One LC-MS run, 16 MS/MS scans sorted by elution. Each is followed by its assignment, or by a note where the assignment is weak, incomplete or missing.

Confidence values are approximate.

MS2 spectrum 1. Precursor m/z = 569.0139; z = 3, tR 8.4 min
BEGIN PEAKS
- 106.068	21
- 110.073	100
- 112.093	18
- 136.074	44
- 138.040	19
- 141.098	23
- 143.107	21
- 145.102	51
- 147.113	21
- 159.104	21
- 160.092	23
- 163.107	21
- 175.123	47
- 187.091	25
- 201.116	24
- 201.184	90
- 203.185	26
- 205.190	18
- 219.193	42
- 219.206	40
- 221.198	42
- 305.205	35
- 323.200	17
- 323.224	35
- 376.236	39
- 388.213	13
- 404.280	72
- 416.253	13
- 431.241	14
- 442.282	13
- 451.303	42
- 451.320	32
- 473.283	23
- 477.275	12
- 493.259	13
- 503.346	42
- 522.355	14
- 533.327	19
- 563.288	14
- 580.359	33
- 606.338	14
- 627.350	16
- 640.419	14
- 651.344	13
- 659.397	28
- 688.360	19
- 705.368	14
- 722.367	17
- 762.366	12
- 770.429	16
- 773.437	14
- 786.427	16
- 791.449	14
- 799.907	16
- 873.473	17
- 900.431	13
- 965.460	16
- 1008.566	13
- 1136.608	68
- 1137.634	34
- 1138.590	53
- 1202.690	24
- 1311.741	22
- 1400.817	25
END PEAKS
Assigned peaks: 533.327 y6++, 1202.690 y7 +H, 404.280 b1 +(itraq8)-V, 503.346 b2 +V, 640.419 b3 +H, 110.073 imm H
Best candidate: (itraq8)-VVHMEVVK(itraq8)R (fairly confident, 90%)
Elemental formula: C62[13C]14H133N21[15N]2O18S | Mass error: -7.7 ppm | Observed mass: 1704.020 Da | Residues the ladder does not order: M4-R9

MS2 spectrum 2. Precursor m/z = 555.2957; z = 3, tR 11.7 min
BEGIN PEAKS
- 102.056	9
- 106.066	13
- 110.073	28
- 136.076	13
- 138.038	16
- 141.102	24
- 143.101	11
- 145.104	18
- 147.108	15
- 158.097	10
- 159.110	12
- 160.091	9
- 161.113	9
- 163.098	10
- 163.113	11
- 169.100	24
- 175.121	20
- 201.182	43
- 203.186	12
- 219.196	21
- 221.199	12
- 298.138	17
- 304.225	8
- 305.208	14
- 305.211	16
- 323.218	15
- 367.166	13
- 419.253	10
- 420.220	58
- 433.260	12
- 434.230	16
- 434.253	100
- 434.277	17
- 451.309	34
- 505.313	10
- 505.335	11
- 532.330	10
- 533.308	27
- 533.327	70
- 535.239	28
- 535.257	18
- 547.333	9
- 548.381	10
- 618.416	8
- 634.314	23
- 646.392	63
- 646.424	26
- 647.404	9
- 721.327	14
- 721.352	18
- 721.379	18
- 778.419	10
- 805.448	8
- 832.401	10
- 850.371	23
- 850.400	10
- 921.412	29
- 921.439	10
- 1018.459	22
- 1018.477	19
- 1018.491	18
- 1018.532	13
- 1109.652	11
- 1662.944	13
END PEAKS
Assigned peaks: 175.121 y1 +R, 420.220 y4 +GST, 535.239 y5 +D, 634.314 y6 +V, 721.352 y7 +S, 850.400 y8 +E, 921.439 y9 +A, 1018.477 y10 +P, 434.253 b1 +(itraq8)-E, 533.327 b2 +V, 505.335 a2, 618.416 a3, 298.138 internal PAE, 102.056 imm E, 305.211 tag ion
Best candidate: (itraq8)-EVLPAESVDGSTR (confident, 99%)
Elemental formula: C63[13C]7H118N19[15N]O26 | Mass error: -4.7 ppm | Protein match: Serpin domain-containing protein (Ahy_A01g004462, A0A445EW59) | Observed mass: 1662.865 Da | Residues the ladder does not order: G10-T12

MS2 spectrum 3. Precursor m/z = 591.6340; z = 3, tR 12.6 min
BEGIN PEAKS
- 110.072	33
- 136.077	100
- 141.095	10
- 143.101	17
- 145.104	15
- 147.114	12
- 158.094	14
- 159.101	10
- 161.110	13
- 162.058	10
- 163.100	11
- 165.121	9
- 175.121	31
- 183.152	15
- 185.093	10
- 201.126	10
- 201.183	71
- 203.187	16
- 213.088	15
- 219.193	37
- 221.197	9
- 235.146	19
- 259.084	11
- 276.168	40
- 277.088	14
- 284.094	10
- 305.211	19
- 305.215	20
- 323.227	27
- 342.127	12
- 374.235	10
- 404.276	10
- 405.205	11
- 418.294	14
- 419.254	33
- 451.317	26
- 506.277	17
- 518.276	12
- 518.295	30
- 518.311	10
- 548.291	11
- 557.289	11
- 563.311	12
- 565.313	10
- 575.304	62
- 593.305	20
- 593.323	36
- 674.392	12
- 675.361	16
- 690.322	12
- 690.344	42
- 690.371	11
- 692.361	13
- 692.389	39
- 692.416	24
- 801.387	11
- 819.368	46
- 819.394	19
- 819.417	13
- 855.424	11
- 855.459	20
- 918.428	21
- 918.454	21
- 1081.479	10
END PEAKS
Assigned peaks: 175.121 y1 +R, 276.168 y2 +T, 405.205 y3 +E, 518.295 y4 +I, 690.344 y6 +GD, 819.394 y7 +E, 918.454 y8 +V, 419.254 b1 +(itraq8)-N, 593.323 b3 +SS, 692.389 b4 +V, 855.459 b5 +Y, 158.094 y1-NH3, 801.387 y7-H2O, 575.304 b3-H2O, 675.361 b4-NH3, 136.077 imm Y, 305.215 tag ion
Best candidate: (itraq8)-NSSVYVEGDIETR (confident, 99%)
Elemental formula: C68[13C]7H121N20[15N]O28 | Mass error: -5.3 ppm | Observed mass: 1771.880 Da | Residues the ladder does not order: G8-D9

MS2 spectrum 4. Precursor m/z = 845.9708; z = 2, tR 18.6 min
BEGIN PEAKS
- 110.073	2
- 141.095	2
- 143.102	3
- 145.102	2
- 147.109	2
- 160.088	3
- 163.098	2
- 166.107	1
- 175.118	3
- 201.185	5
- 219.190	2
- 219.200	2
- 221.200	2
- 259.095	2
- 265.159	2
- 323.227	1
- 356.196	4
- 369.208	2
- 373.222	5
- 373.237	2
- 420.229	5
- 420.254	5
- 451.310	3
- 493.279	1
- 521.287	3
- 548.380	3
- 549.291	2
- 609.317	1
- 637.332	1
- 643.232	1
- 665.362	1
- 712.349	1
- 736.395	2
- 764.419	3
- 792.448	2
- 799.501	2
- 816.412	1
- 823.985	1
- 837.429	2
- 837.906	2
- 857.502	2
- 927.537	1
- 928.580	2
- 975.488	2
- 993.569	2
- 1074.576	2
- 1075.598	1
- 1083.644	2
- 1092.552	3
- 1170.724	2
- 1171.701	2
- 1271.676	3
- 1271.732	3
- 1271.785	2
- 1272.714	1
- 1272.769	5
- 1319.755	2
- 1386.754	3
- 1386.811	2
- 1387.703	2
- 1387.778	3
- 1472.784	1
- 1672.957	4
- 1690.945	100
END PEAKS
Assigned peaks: 175.118 y1 +R, 373.222 y3 +PT, 799.501 y7, 1083.644 y11, 1271.732 y13 +TS, 521.287 b2 +(itraq8)-DT, 764.419 b5 +SGV, 356.196 y3-NH3, 420.254 y8-NH3++, 975.488 b8-H2O, 1074.576 b9-H2O
Best candidate: (itraq8)-DTSGVAGTVLIPTR (fairly confident, 90%)
Elemental formula: C66[13C]7H127N20[15N]O24 | Mass error: -17.6 ppm | Protein match: CBS domain-containing protein (Ahy_A01g000941, A0A445ELY7) | Observed mass: 1689.927 Da | Residues the ladder does not order: G4-V5, A6-G7, T8-I11, P12-T13

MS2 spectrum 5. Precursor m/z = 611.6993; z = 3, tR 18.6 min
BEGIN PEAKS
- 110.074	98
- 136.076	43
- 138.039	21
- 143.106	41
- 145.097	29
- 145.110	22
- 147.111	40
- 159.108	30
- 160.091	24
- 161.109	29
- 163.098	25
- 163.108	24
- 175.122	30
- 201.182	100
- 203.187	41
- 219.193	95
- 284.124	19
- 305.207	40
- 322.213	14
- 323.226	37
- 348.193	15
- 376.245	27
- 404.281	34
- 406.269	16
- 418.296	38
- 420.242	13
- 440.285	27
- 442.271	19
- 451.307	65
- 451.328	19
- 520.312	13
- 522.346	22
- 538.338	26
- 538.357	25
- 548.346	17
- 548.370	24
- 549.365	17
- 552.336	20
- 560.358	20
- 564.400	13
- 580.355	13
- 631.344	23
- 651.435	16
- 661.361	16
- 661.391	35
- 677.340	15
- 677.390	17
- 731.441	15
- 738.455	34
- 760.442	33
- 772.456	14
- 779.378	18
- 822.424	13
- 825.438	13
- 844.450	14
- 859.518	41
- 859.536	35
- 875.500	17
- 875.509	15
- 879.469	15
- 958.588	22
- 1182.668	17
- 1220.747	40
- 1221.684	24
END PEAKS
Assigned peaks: 538.357 y2 +SK(itraq8), 651.435 y3 +I, 738.455 y4 +S, 875.509 y5 +H, 418.296 b1 +(itraq8)-L, 661.391 b4 +GAD, 760.442 b5 +V, 859.518 b6 +V, 958.588 b7 +V, 1182.668 b9 +HS, 110.074 imm H
Best candidate: (itraq8)-LGADVVVHSISK(itraq8) (confident, 99%)
Elemental formula: C68[13C]14H141N21[15N]2O23 | Mass error: -12.0 ppm | Protein match: Methionine gamma-lyase (Ahy_B09g097316, A0A444XPF7) | Observed mass: 1832.076 Da | Residues the ladder does not order: G2-D4, S11-K12

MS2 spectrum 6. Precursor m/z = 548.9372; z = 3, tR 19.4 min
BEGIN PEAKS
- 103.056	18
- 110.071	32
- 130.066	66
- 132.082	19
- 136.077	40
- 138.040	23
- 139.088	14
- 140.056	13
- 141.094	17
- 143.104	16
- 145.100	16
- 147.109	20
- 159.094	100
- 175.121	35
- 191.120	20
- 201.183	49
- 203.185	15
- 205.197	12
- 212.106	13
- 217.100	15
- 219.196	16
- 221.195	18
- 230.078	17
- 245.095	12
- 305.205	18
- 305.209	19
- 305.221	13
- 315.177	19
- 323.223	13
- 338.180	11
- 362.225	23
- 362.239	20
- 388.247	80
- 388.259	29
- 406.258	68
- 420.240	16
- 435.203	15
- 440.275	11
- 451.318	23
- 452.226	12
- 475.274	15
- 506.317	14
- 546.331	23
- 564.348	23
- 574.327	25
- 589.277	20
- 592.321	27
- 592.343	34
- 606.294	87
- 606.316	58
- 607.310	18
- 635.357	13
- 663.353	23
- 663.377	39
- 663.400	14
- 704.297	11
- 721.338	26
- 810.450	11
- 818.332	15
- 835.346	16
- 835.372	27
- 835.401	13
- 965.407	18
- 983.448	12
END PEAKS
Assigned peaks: 175.121 y1 +R, 338.180 y2 +Y, 452.226 y3 +N, 606.294 y5 +GP, 721.338 y6 +D, 835.372 y7 +N, 406.258 b1 +(itraq8)-T, 592.343 b2 +W, 663.377 b3 +A, 810.450 b4 +F, 435.203 y3-NH3, 589.277 y5-NH3, 704.297 y6-NH3, 818.332 y7-NH3, 965.407 y8-NH3, 574.327 b2-H2O, 564.348 a2, 136.077 imm Y, 159.094 imm W
Best candidate: (itraq8)-TWAFNDGPNYR (confident, 99%)
Elemental formula: C68[13C]7H105N20[15N]O21 | Mass error: -6.2 ppm | Observed mass: 1643.790 Da | Residues the ladder does not order: G7-P8

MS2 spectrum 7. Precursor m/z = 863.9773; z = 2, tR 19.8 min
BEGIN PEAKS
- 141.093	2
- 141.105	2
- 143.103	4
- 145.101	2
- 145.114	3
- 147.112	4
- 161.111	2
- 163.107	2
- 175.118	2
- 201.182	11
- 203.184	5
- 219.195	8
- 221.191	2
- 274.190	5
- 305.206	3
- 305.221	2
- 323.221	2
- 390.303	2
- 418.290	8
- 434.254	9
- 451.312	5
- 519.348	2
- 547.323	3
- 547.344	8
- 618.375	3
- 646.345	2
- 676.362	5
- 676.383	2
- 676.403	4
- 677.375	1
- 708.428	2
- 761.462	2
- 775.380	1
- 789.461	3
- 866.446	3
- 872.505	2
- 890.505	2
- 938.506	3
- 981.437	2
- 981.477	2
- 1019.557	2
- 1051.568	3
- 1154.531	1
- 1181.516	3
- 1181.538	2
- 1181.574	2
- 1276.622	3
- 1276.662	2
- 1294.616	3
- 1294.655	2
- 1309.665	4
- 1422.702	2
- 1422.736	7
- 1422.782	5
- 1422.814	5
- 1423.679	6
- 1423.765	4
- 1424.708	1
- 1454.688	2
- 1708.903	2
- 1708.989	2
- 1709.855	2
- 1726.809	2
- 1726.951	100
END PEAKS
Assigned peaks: 451.312 y1 +K(itraq8), 708.428 y3 +QE, 938.506 y5 +TE, 1309.665 y8 +EEI, 418.290 b1 +(itraq8)-L, 547.344 b2 +E, 676.383 b3 +E, 789.461 b4 +I, 890.505 b5 +T, 1019.557 b6 +E, 1276.662 b8 +QE, 646.345 y8-H2O++, 872.505 b5-H2O, 390.303 a1, 519.348 a2, 761.462 a4, 1726.951 prec
Best candidate: (itraq8)-LEEITEQEK(itraq8) (confident, 99%)
Elemental formula: C61[13C]14H127N17[15N]2O26 | Mass error: -12.1 ppm | Observed mass: 1725.940 Da | Residues the ladder does not order: Q7-E8
Another precursor seems to contribute: (itraq8)-ELAEDGYSGVEVR, 2+, precursor 864.43. Ions: 175.118 y1, 618.375 b3, 1181.538 y11, 1294.616 y12, 1454.688 b11

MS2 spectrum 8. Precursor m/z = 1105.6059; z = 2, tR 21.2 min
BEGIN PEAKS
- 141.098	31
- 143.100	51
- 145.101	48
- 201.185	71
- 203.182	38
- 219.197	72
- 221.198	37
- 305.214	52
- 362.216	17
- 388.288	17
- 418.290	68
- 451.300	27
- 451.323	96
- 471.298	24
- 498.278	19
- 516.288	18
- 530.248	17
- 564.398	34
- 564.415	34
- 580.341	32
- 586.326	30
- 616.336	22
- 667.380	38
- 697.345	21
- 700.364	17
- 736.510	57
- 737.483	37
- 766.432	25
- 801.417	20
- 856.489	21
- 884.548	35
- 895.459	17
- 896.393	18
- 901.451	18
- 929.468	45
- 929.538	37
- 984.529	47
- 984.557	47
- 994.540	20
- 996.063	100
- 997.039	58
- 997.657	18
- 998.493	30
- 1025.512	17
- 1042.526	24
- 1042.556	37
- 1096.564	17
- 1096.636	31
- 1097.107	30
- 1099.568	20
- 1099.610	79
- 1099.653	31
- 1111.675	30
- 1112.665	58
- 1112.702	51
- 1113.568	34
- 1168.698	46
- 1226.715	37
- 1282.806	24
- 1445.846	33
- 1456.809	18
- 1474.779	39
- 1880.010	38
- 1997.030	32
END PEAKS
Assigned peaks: 451.323 y1 +K(itraq8), 564.398 y2 +I, 984.557 y6, 1168.698 y8 +AI, 856.489 y13++, 586.326 b3 +(itraq8)-GHS, 700.364 b4 +N, 801.417 b5 +T, 929.468 b6 +Q, 1042.556 b7 +I, 1025.512 b7-NH3, 1096.564 b8-NH3, 471.298 a2, 1096.636 prec-H2O++, 1097.107 prec-NH3++, 305.214 tag ion
Best candidate: (itraq8)-GHSNTQIAIGTFDIK(itraq8) (confident, 99%)
Elemental formula: C84[13C]14H160N26[15N]2O29 | Mass error: -15.6 ppm | Protein match: Alpha-carbonic anhydrase domain-containing protein (Ahy_A02g005624, A0A445E7P8) | Observed mass: 2209.197 Da | Residues the ladder does not order: G1-H2, A8-I9, G10-D13

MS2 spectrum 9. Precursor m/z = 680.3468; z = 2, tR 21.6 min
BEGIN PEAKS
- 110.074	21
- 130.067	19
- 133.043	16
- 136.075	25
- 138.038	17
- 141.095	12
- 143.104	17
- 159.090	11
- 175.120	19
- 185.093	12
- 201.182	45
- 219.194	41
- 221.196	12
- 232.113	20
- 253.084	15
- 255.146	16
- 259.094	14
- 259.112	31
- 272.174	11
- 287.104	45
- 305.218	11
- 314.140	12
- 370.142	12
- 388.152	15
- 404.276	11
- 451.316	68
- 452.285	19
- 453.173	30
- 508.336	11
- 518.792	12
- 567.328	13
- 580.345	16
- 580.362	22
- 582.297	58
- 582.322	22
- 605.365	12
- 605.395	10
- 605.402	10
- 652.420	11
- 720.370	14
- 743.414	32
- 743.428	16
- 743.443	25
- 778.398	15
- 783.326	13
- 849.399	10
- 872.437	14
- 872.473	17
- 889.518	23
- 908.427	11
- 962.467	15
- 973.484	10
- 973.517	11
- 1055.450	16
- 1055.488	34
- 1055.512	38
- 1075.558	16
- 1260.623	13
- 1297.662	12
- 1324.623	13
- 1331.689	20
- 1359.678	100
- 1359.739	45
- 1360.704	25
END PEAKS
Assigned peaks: 175.120 y1 +R, 272.174 y2 +P, 582.297 y4 +FY, 908.427 y7 +NPD, 452.285 b1 +(itraq8)-F, 778.398 b4 +NPD, 255.146 y2-NH3, 136.075 imm Y
Best candidate: (itraq8)-FNPDFYPR (fairly confident, 90%)
Elemental formula: C58[13C]7H90N15[15N]O16 | Mass error: -10.0 ppm | Protein match: coproporphyrinogen oxidase (Ahy_B07g088937, A0A444YFW7) | Observed mass: 1358.679 Da | Residues the ladder does not order: N2-D4, F5-Y6

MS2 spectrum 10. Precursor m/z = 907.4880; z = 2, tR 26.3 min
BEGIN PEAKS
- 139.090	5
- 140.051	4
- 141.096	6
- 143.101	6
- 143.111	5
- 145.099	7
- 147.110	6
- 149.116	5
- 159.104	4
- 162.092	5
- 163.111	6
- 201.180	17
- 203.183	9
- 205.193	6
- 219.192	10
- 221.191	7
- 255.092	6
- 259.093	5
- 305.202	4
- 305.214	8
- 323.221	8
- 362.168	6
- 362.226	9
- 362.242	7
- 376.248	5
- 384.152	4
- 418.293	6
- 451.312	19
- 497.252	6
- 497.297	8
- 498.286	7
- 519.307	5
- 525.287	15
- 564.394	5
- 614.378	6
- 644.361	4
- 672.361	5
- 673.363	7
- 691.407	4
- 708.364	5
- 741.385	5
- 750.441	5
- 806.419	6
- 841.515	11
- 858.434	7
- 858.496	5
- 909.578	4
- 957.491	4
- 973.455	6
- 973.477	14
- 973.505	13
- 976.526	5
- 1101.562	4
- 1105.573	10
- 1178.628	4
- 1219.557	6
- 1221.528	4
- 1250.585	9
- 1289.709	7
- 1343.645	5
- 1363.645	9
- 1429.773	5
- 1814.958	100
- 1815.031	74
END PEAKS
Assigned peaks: 451.312 y1 +K(itraq8), 564.394 y2 +L, 841.515 y4 +YN, 1289.709 y8, 362.226 b1 +(itraq8)-G, 525.287 b2 +Y, 672.361 b3 +F, 973.505 b6 +SVD, 1250.585 b8 +YN, 1363.645 b9 +L, 519.307 y6-H2O++, 741.385 b4-H2O, 497.297 a2, 644.361 a3
Best candidate: (itraq8)-GYFSVDYNLK(itraq8) (confident, 99%)
Elemental formula: C71[13C]14H128N18[15N]2O23 | Mass error: -14.2 ppm | Observed mass: 1812.961 Da | Residues the ladder does not order: S4-D6, Y7-N8

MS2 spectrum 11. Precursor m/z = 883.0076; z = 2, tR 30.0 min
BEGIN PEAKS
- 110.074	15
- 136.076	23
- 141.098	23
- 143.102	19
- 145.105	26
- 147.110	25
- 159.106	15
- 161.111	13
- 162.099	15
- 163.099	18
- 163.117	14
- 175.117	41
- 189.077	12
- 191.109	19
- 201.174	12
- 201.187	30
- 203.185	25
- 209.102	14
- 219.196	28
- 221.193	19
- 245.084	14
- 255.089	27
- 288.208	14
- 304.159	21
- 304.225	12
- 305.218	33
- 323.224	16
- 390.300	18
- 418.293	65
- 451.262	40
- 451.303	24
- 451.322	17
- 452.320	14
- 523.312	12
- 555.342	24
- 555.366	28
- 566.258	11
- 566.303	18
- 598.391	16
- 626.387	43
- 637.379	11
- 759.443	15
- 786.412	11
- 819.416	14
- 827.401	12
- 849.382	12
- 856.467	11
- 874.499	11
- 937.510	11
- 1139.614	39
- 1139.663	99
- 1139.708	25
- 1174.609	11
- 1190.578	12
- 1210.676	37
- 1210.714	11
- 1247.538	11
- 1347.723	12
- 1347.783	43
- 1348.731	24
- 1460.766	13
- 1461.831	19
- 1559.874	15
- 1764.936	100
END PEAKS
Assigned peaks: 175.117 y1 +R, 759.443 y6, 1139.663 y10, 1210.676 y11 +A, 1347.723 y12 +H, 418.293 b1 +(itraq8)-I, 555.342 b2 +H, 626.387 b3 +A, 390.300 a1, 598.391 a3, 874.499 prec-NH3++, 110.074 imm H
Best candidate: (itraq8)-IHAPPSVVWSIVR (fairly confident, 90%)
Elemental formula: C76[13C]7H133N22[15N]O19 | Mass error: -19.6 ppm | Protein match: Abscisic acid receptor (Ahy_Scaffold1g107443, A0A444WVQ5) | Observed mass: 1764.001 Da | Residues the ladder does not order: P4-V7, V8-V12

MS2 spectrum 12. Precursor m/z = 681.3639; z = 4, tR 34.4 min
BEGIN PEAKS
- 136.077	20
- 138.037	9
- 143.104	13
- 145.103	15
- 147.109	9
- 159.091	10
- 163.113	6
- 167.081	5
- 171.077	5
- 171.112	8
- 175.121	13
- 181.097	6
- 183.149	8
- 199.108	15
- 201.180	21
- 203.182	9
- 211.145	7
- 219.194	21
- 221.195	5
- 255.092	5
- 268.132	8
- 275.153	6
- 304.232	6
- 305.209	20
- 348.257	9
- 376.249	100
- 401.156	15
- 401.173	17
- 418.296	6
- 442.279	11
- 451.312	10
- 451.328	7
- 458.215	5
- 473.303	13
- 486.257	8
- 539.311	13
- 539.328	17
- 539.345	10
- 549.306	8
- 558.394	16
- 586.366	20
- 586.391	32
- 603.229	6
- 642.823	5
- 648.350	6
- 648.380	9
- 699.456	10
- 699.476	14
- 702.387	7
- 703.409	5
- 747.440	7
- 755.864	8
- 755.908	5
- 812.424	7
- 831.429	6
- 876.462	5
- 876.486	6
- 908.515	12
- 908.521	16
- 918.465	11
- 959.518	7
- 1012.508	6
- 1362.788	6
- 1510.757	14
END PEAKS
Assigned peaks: 451.312 y1 +K(itraq8), 908.521 y4 +WRD, 1510.757 y9, 812.424 y10++ +L, 1012.508 y14++, 376.249 b1 +(itraq8)-A, 473.303 b2 +P, 586.391 b3 +I, 699.476 b4 +L, 348.257 a1, 558.394 a3, 458.215 internal DWR, 159.091 imm W
Best candidate: (itraq8)-APILPTSDLPENFDWRDK(itraq8) (fairly confident, 90%)
Elemental formula: C110[13C]14H192N30[15N]2O36 | Mass error: -11.8 ppm | Protein match: Cysteine proteinase (Ahy_B06g079858, A0A444YGD5) | Observed mass: 2721.426 Da | Residues the ladder does not order: P5-D8, P10-D14, W15-D17

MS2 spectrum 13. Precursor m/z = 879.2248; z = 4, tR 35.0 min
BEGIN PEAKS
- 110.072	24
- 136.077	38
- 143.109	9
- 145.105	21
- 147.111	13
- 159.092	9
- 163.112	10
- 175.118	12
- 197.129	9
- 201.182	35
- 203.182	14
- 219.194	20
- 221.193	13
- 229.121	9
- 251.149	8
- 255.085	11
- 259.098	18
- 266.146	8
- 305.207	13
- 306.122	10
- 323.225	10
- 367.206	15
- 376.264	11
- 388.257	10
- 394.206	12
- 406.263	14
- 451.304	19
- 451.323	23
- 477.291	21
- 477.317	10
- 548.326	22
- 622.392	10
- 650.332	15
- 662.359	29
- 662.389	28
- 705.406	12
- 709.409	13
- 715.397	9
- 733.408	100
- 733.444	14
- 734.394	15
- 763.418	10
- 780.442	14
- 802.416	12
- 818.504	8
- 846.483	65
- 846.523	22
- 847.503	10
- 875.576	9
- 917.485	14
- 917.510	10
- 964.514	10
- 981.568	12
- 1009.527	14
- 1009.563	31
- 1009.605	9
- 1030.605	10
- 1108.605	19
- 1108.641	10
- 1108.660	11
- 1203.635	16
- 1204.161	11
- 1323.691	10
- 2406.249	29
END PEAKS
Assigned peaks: 451.323 y1 +K(itraq8), 709.409 y3 +EE, 780.442 y4 +A, 917.510 y5 +H, 2406.249 y20, 1203.635 y20++, 406.263 b1 +(itraq8)-T, 477.291 b2 +A, 548.326 b3 +A, 662.389 b4 +N, 733.408 b5 +A, 846.483 b6 +I, 1009.563 b7 +Y, 1108.641 b8 +V, 763.418 y4-NH3, 715.397 b5-H2O, 818.504 a6, 981.568 a7, 197.129 internal VP, 229.121 internal ID, 251.149 internal LH, 110.072 imm H, 136.077 imm Y
Best candidate: (itraq8)-TAANAIYVPPAQQGAIDLQSGILHAEEK(itraq8) (fairly confident, 85%) or other (doubtful, 15%)
Elemental formula: C142[13C]14H253N41[15N]2O48 | Mass error: -11.0 ppm | Observed mass: 3512.870 Da | Residues the ladder does not order: P9-L23

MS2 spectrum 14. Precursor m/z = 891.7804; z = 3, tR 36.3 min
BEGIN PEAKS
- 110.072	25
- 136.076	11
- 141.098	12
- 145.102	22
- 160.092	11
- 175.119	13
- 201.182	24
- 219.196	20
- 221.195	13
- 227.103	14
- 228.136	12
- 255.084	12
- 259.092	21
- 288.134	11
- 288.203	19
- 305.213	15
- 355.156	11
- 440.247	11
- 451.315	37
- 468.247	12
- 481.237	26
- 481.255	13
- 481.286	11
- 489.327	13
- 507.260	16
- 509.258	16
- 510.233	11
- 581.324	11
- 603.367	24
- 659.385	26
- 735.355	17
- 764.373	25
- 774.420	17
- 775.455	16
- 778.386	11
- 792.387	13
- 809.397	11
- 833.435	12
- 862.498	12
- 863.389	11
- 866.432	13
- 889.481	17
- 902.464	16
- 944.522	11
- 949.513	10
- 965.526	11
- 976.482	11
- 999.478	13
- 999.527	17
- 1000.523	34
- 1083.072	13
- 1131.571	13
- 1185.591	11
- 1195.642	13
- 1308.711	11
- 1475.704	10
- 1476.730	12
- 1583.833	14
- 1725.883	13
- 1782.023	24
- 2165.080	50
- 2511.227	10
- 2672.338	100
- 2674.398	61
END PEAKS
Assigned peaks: 175.119 y1 +R, 160.092 y3++ +SG, 735.355 y7, 481.237 y9++ +EP, 809.397 b4, 305.213 tag ion
Best candidate: (itraq8)-EM(ox)EVLDADK(itraq8)GEPLESSSGR (tentative, 60%) or (itraq8)-FGFTPVDTYSGRLC(cam)LSVMYR (doubtful, 5%) or other (doubtful, 35%)
Observed mass: 2672.319 Da

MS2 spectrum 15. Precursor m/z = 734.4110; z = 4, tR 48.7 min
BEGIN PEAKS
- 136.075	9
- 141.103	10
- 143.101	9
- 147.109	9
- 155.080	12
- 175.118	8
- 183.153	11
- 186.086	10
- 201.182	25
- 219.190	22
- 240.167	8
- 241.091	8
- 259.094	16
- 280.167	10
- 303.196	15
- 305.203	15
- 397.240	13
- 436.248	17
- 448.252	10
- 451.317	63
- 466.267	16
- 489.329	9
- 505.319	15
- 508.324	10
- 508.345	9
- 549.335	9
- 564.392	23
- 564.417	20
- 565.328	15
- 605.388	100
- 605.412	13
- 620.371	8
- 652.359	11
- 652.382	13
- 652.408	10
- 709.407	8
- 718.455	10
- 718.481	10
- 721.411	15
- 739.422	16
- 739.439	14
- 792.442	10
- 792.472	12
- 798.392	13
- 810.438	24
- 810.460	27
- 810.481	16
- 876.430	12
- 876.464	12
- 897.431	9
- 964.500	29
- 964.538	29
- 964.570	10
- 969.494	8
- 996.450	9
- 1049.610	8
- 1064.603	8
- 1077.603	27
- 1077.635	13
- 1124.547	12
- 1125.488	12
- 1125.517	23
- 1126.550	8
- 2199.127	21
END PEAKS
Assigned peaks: 451.317 y1 +K(itraq8), 508.345 y2 +G, 605.388 y3 +P, 303.196 y3++, 718.481 y4 +L, 1064.603 y7 +SQM, 505.319 b2 +(itraq8)-SL, 652.408 b3 +F, 739.422 b4 +S, 810.460 b5 +A, 964.538 b7 +PG, 1077.635 b8 +I, 721.411 b4-H2O, 792.442 b5-H2O, 397.240 internal PTVV, 466.267 internal PAPTV, 565.328 internal PAPTVV
Best candidate: (itraq8)-SLFSAPGIPAPTVVSAASQMLPGK(itraq8) (fairly confident, 90%)
Elemental formula: C119[13C]14H220N32[15N]2O37S | Mass error: -12.3 ppm | Observed mass: 2933.615 Da | Residues the ladder does not order: S1-L2, P6-G7, P9-A17, S18-M20

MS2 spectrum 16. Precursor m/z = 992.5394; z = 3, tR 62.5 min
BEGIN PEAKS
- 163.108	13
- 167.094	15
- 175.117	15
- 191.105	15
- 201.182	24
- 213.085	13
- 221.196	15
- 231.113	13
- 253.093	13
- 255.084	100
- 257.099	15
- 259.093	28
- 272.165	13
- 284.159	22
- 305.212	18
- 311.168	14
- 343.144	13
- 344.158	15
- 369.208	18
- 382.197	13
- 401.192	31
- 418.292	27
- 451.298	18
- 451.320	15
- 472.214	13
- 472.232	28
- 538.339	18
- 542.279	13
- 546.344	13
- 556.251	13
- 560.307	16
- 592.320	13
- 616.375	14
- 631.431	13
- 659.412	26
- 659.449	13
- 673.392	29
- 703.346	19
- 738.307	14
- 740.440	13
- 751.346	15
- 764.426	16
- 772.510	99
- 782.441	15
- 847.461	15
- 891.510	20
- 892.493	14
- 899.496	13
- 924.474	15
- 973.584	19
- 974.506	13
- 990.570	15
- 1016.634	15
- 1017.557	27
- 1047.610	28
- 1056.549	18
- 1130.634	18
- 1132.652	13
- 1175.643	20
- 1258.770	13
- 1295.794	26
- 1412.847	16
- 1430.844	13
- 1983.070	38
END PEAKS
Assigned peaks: 175.117 y1 +R, 616.375 y6, 673.392 y7 +G, 891.510 y9 +AF, 990.570 y10 +V, 1175.643 y12 +QG, 418.292 b1 +(itraq8)-I, 847.461 b6, 1056.549 y22-NH3++, 305.212 tag ion
Best candidate: (itraq8)-ITGVGDGILQGTEALAQGVAFGVSGVVR (fairly confident, 90%)
Elemental formula: C124[13C]7H219N36[15N]O41 | Mass error: -14.5 ppm | Protein match: Intermembrane lipid transfer protein VPS13-like C-terminal domain-containing protein (Ahy_Scaffold1g107046, A0A444WUE5) | Observed mass: 2974.596 Da | Residues the ladder does not order: T2-D6, G7-A16, Q17-G18, A20-F21, V23-V27

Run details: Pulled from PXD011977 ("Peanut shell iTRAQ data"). The sample analysed here came from Arachis hypogaea. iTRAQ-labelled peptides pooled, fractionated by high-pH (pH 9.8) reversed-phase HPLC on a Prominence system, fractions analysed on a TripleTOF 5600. Sample details: run type: fraction series; material: shell; extract: high-pH reversed-phase peptide fraction; itraq channels: mixed treatment conditions. Digestion protease: trypsin. Acquisition was done on TripleTOF 5600.